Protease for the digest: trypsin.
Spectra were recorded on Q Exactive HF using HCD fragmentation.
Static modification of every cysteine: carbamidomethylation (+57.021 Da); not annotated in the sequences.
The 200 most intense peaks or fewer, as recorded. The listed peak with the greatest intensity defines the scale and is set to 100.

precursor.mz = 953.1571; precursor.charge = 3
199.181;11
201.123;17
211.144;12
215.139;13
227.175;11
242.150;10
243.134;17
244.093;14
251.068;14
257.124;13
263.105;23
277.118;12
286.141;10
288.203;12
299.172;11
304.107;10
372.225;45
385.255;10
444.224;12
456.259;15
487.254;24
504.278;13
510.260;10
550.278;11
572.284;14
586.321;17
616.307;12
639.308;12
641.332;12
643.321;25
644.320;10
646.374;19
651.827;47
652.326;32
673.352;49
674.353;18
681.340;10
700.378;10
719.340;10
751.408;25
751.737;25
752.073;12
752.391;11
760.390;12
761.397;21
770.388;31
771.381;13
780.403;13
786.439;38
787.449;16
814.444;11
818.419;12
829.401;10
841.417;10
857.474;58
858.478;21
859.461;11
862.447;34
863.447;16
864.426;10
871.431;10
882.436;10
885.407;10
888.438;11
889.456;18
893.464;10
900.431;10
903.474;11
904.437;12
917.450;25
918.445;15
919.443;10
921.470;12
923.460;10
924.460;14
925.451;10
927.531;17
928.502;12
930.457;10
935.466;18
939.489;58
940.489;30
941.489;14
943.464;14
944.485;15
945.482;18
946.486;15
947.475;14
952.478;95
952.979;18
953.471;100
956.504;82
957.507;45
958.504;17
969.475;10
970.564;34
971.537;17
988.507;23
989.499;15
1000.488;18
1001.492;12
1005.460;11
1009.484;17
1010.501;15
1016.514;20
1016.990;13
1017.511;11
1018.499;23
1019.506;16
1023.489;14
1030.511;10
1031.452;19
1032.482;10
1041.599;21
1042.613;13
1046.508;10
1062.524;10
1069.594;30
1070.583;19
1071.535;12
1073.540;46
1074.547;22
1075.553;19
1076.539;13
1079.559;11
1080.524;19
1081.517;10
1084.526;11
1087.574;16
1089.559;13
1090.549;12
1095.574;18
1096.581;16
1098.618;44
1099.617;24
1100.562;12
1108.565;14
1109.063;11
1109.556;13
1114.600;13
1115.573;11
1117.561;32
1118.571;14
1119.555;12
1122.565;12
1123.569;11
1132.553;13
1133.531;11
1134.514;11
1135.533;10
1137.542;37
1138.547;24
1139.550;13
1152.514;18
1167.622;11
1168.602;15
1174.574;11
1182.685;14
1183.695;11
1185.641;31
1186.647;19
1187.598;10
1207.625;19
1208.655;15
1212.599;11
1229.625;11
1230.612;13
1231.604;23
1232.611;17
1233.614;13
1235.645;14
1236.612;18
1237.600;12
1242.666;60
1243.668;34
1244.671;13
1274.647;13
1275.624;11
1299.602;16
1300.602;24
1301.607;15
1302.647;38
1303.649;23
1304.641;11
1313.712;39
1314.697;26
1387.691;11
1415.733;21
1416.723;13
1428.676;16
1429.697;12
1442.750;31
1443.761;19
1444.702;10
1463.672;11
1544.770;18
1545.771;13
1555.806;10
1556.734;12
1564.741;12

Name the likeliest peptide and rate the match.
* GRVGEAAEFTVNALEAGSGALALSVDGPAK (confidence 99%)

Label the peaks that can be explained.
201.123 y2-NH3 | 215.139 internal LE-CO | 242.150 internal GAL | 243.134 internal LE | 277.118 internal EF | 286.141 internal VGE | 299.172 internal NAL | 372.225 y4 | 487.254 y5 | 550.278 b11-H2O(2+) | 586.321 y6 | 616.307 b12(2+) | 641.332 b7 | 643.321 b13-NH3(2+) | 651.827 b13(2+) | 652.326 b13(2+)+i | 673.352 y7 | 674.353 y7+i | 770.388 b8 | 786.439 y8 | 787.449 y8+i | 857.474 y9 | 858.478 y9+i | 862.447 y19-NH3(2+) | 871.431 b18-H2O(2+) | 889.456 a9 | 900.431 b9-NH3 | 917.450 b9 | 918.445 b9+i | 919.443 b9+2i | 935.466 b20-H2O(2+) | 947.475 parent-NH3(3+) | 970.564 y10 | 1000.488 b10-H2O | 1001.492 b10-H2O+i | 1018.499 b10 | 1019.506 b10+i | 1041.599 y11 | 1098.618 y12 | 1099.617 y12+i | 1100.562 y23-NH3(2+) | 1117.561 b11 | 1118.571 b11+i | 1185.641 y13 | 1186.647 y13+i | 1231.604 b12 | 1232.611 b12+i | 1233.614 b12+2i | 1235.645 y26-H2O(2+) | 1242.666 y14 | 1243.668 y14+i | 1244.671 y14+2i | 1274.647 a13 | 1302.647 b13 | 1303.649 b13+i | 1304.641 b13+2i | 1313.712 y15 | 1415.733 b14 | 1442.750 y16 | 1443.761 y16+i | 1544.770 b15 | 1545.771 b15+i

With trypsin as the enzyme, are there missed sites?
Cleavage was missed after R2, for a total of 1.

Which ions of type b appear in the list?
b7, b8, b9, b10, b11, b12, b13, b14 and b15.

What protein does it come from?
Calponin-homology (CH) domain-containing protein (pdam_00020414, A0A3M6UWJ8, Pocillopora damicornis), residues 2942 to 2971 (not unique: other genes encoding it, 1).

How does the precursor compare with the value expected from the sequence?
We calculate m/z 953.1612, so the error is -4.3 ppm.